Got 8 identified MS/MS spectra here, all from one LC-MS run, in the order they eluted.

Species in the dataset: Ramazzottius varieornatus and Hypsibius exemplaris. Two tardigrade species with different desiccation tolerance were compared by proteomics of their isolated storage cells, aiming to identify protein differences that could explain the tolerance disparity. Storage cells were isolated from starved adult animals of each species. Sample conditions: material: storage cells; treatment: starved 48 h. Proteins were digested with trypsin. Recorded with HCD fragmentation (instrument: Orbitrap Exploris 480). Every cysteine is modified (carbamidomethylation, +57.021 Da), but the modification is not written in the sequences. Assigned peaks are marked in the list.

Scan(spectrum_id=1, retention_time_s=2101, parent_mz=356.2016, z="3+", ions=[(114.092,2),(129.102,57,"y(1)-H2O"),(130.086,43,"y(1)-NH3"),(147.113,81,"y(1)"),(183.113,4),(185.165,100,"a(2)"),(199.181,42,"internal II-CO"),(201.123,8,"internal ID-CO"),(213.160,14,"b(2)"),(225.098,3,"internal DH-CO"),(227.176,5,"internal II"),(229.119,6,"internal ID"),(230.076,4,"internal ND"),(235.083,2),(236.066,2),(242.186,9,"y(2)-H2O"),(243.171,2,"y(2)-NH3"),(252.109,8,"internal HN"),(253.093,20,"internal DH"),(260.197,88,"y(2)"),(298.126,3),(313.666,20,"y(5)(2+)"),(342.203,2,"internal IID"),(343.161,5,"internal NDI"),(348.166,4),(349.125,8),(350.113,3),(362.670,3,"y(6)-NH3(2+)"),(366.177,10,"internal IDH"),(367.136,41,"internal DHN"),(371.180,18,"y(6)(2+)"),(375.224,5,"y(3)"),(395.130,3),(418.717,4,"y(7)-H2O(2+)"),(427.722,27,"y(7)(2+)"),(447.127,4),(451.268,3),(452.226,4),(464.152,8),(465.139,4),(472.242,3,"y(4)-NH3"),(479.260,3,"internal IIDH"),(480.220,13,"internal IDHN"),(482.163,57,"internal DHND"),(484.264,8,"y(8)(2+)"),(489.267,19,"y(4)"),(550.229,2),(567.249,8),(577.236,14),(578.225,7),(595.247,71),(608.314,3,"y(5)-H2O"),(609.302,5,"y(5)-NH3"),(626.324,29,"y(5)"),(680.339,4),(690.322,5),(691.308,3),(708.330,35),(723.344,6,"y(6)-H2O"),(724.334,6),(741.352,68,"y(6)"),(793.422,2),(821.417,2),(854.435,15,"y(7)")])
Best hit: VIIDHNDIK
Match confidence: 0.99
Chemical formula: C47H79N13O15
Matched intensity: 80%

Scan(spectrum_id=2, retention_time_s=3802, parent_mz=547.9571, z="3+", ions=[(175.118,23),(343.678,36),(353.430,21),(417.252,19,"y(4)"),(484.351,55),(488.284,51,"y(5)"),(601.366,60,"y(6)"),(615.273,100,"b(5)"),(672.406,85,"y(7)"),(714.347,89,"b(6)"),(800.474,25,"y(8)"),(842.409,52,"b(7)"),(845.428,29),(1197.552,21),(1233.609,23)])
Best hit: VDRDEVQQALANGVK
Match confidence: 0.99
Chemical formula: C68H116N22O25
Matched intensity: 70%

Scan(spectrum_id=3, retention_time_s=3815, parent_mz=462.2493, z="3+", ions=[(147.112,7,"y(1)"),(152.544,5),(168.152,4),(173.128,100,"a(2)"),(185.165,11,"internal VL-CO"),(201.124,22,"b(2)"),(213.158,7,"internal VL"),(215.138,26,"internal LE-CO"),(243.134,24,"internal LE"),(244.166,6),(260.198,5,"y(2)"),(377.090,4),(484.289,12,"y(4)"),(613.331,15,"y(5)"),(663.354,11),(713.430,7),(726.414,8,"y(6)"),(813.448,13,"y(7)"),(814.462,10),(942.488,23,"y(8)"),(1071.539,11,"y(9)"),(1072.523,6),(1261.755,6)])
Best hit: TVLEESLESHIK
Match confidence: 0.99
Chemical formula: C60H101N15O22
Matched intensity: 83%

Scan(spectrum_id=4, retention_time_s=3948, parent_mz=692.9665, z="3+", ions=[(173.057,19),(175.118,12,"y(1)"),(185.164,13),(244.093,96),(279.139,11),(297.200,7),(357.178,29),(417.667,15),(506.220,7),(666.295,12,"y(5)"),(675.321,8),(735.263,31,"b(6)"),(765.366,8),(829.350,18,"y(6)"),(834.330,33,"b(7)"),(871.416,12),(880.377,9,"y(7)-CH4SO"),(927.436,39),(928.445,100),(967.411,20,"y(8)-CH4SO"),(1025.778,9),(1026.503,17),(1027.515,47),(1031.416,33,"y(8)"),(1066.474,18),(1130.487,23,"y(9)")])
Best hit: TDM[Oxidation]ENQVIVSDYTQM[Oxidation]DR
Match confidence: 0.90
Chemical formula: C83H133N23O35S2
Matched intensity: 29%

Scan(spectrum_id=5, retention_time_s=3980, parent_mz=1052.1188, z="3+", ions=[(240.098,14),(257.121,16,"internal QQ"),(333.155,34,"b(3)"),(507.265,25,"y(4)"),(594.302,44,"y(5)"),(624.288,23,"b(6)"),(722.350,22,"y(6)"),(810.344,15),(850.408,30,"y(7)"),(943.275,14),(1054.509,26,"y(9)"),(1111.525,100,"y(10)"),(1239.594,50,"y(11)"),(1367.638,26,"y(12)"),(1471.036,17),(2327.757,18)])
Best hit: FGQAGYGQGSSDDM[Oxidation]GGQQQQGGFQQSGFQR
Match confidence: 0.90
Chemical formula: C130H188N42O49S
Matched intensity: 83%

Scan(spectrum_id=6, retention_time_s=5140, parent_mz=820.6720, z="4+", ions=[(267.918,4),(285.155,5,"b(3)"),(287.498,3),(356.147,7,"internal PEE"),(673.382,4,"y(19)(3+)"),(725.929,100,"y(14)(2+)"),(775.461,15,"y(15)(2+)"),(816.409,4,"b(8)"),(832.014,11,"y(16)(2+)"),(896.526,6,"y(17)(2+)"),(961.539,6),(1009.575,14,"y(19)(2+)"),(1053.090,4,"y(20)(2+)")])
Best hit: NVATTSLEDEDSPEEIVPASQTAIVRPGVVR
Match confidence: 0.90
Chemical formula: C139H231N39O52
Matched intensity: 92%

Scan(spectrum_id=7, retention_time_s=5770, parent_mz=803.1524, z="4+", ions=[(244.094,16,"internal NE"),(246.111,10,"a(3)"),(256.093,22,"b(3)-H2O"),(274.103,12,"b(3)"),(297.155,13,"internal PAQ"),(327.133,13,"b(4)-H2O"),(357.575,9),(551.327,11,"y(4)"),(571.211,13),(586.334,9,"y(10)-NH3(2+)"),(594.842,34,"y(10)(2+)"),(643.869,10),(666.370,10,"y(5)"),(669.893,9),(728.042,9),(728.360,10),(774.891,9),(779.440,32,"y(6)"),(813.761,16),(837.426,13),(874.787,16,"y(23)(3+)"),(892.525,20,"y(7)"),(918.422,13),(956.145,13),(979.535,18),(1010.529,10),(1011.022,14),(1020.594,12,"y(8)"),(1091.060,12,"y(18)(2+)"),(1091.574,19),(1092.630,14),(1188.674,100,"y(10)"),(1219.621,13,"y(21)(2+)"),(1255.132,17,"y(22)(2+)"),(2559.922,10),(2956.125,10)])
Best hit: GDTANELASAVHLDQQNQEPAQLLDTFRK
Match confidence: 0.90
Chemical formula: C136H217N41O49
Matched intensity: 63%

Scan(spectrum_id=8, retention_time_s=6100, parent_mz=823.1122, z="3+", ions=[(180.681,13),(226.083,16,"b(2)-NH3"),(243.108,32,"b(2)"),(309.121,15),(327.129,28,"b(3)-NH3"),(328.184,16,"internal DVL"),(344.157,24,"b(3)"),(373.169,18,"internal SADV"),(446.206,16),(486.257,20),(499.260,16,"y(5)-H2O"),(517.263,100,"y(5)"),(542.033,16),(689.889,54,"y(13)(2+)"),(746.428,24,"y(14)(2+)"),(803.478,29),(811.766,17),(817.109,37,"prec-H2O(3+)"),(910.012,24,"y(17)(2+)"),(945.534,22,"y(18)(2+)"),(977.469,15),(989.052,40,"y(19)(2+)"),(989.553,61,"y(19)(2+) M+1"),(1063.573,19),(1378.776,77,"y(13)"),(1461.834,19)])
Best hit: QNTFSADVLIPLPRADIVPGSEK
Match confidence: 0.90
Chemical formula: C110H179N29O35
Matched intensity: 77%